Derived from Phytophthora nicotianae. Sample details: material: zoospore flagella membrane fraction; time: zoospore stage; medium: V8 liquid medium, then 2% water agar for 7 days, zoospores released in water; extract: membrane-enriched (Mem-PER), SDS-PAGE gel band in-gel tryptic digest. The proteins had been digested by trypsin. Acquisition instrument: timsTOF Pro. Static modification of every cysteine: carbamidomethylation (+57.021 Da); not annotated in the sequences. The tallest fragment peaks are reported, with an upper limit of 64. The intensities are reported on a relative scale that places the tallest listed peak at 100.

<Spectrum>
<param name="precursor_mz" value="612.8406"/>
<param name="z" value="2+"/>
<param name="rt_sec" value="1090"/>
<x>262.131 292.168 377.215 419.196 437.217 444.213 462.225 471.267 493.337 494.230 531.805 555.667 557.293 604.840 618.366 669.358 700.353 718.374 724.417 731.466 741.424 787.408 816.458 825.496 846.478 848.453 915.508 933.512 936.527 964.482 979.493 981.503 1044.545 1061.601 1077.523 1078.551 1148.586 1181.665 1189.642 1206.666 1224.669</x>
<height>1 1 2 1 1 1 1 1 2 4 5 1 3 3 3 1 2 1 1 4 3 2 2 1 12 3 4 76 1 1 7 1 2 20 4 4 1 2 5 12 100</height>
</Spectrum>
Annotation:
  377.215 y3 +MVK
  618.366 y5 +QL
  846.478 y7 +DI
  933.512 y8 +S
  1061.601 y9 +K
  292.168 b2 +YK
  494.230 b4 +SD
  848.453 b7 +IQL
  979.493 b8 +M
  1078.551 b9 +V
  915.508 y8-H2O
  1224.669 precursor
  444.213 SDIQ internal
Peptide call: YKSDIQLMVK [very strong, 99%]
Theoretical neutral mass: 1223.6584 Da
Precursor error: +6.7 ppm
Matched intensity: 79%
Cleavages seen: 8 of 9
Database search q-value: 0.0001
Stretches of unproven order: Q6-L7